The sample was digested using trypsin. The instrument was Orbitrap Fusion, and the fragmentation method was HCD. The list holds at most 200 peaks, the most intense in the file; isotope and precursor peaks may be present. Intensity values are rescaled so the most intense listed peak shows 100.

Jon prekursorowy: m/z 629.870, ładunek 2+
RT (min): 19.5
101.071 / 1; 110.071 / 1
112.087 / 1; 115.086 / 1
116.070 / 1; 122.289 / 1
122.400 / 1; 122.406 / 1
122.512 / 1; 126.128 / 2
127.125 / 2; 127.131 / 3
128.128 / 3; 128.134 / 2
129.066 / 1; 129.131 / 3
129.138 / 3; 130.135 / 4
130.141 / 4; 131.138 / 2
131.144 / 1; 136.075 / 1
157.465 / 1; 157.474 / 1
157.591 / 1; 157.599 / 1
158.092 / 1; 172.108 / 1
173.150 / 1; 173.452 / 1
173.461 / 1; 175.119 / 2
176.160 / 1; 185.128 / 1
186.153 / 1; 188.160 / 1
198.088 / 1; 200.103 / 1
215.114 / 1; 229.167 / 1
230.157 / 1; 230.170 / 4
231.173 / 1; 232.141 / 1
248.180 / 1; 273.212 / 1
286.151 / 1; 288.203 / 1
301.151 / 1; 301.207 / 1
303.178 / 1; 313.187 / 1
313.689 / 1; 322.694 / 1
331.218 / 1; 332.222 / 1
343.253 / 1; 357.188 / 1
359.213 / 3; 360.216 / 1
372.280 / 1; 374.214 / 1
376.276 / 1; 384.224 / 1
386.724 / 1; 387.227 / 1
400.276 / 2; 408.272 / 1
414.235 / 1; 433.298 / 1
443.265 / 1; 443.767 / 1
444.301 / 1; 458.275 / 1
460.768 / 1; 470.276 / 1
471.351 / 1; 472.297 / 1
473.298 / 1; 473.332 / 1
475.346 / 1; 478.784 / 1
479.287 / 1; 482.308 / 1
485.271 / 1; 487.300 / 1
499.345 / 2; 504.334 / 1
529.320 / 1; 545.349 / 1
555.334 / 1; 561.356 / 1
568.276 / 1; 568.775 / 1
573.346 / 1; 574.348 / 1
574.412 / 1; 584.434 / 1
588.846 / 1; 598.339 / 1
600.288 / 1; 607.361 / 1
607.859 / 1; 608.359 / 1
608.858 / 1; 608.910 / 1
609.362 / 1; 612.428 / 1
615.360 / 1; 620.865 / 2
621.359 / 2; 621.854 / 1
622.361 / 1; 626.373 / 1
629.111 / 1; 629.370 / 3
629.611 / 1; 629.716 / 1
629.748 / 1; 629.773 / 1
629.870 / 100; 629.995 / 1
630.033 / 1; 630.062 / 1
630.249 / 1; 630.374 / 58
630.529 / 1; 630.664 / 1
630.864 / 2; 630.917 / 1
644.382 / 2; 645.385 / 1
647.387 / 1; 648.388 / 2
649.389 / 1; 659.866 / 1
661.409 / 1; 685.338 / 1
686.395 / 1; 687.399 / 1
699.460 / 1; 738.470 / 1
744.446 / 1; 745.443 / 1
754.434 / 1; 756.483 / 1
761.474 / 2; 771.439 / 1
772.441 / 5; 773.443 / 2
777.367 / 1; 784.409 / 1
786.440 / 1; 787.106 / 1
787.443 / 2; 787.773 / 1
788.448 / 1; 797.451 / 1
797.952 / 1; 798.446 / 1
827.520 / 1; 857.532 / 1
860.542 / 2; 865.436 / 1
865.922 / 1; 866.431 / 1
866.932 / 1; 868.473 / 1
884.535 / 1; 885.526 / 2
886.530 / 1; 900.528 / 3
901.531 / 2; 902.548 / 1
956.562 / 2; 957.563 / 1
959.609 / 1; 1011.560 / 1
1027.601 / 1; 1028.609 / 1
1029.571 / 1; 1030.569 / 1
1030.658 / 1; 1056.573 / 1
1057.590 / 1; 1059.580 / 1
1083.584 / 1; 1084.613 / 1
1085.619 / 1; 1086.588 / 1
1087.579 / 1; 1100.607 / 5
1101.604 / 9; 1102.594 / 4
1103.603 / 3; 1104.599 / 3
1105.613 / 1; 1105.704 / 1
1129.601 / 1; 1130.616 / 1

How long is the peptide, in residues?
10 amino acid residues.

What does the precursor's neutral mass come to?
With 1.00728 as the proton mass, (m/z − 1.00728) × 2 = 1257.725 Da.

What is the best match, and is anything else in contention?
- [TMT6plex]-ELTAQIAAGR | very high

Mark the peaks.
imm Q (101.071); imm R-17 (112.087); reporter ion (126.128); reporter ion (127.125); reporter ion (127.131); reporter ion (128.128); reporter ion (128.134); reporter ion (129.131); reporter ion (129.138); reporter ion (130.135); reporter ion (130.141); reporter ion (131.138); reporter ion (131.144); y1-17 (158.092); y1 (175.119); int. AAG (200.103); y2-17 (215.114); tag ion (230.170); tag ion M+1 (231.173); y2 (232.141); y3-17 (286.151); int. TAQ (301.151); y3 (303.178); int. AQI (313.187); a1 (331.218); a1 M+1 (332.222); y4-17 (357.188); b1 (359.213); b1 M+1 (360.216); y4 (374.214); int. AQIA (384.224); int. LTAQ (414.235); a2 (444.301); y5-17 (470.276); b2 (472.297); b2 M+1 (473.298); y5 (487.300); a3 (545.349); b3-18 (555.334); b3 (573.346); b3 M+1 (574.348); y6 (615.360); prec-18^2+ (620.865); b4-18 (626.373); prec^2+ (629.870); b4 (644.382); b4 M+1 (645.385); y7 (686.395); y7 M+1 (687.399); a5 (744.446); b5-18 (754.434); b5 (772.441); b5 M+1 (773.443); y8 (787.443); y8 M+1 (788.448); a6 (857.532); b6 (885.526); b6 M+1 (886.530); y9 (900.528); y9 M+1 (901.531); b7 (956.562); b7 M+1 (957.563); b8 (1027.601); b8 M+1 (1028.609); b9 (1084.613); b9 M+1 (1085.619)
Apparently also in the isolation window: [TMT6plex]-AVVISGAGK[TMT6plex]/2 at m/z 630.41, with y1 (376.276); b2 (400.276); y2 (433.298); b3 (499.345); y3 (504.334); y4 (561.356); b4 (612.428); y5 (648.388); b5 (699.460); b6 (756.483); y6 (761.474); b7 (827.520); y7 (860.542); b8 (884.535); y8 (959.609)